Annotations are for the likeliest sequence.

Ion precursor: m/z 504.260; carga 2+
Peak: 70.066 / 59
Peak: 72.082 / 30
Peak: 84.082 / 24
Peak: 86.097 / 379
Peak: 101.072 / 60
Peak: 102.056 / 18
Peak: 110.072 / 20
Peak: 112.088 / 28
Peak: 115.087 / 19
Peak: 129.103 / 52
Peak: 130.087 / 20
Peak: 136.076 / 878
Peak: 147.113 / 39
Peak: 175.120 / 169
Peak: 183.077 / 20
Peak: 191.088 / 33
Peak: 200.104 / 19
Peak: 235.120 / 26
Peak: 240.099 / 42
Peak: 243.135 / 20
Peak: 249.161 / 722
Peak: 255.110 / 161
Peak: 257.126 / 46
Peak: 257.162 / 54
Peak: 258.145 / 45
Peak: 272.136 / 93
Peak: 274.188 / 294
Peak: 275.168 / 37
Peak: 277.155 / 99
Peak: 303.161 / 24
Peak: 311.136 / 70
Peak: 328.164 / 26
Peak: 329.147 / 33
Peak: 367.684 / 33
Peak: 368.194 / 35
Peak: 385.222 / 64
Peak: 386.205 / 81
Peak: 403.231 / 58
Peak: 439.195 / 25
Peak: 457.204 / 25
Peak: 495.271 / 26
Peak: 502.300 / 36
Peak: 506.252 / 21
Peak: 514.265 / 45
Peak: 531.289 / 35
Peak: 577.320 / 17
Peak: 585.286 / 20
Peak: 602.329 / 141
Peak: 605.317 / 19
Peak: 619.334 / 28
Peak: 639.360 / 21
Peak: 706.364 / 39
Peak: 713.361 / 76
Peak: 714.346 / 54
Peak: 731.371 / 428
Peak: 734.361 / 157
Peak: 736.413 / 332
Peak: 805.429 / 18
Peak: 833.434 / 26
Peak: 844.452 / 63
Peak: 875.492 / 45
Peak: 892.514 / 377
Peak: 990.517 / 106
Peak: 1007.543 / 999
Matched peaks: 147.113 = y1, 275.168 = y2, 403.231 = y3, 531.289 = y4, 602.329 = y5, 731.371 = y6, 844.452 = y7, 277.155 = b2, 129.103 = y1-H2O, 130.087 = y1-NH3, 257.162 = y2-H2O, 258.145 = y2-NH3, 385.222 = y3-H2O, 386.205 = y3-NH3, 514.265 = y4-NH3, 713.361 = y6-H2O, 714.346 = y6-NH3, 249.161 = a2, 200.104 = internal-AQ, 243.135 = internal-IE, 257.126 = internal-QQ, 311.136 = internal-EAQ-H2O, 328.164 = internal-AQQ, 329.147 = internal-EAQ, 457.204 = internal-EAQQ, 84.082 = immonium K-NH3, 86.097 = immonium L/I, 101.072 = immonium Q, 102.056 = immonium E, 136.076 = immonium Y
Sequence: YIEAQQQK 0.99
Chemical formula: C44H70N12O15
Monoisotopic mass: 1006.5084 Da
Cleavages seen: 7 of 7
From protein: Ferritin-like domain-containing protein (SRIMR7_27815, A0ABY3Z868)
Precursor neutral mass: 1006.505 Da
Residues the ladder does not order: none

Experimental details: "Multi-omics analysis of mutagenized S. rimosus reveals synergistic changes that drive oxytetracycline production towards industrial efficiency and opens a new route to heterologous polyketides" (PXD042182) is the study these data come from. This sample is of Streptomyces rimosus subsp. rimosus origin. Sample details: material: cells. The digesting enzyme was trypsin. MS/MS acquired on Q Exactive HF. Processing: isotope clusters collapsed and converted to charge 1; other peaks left as measured.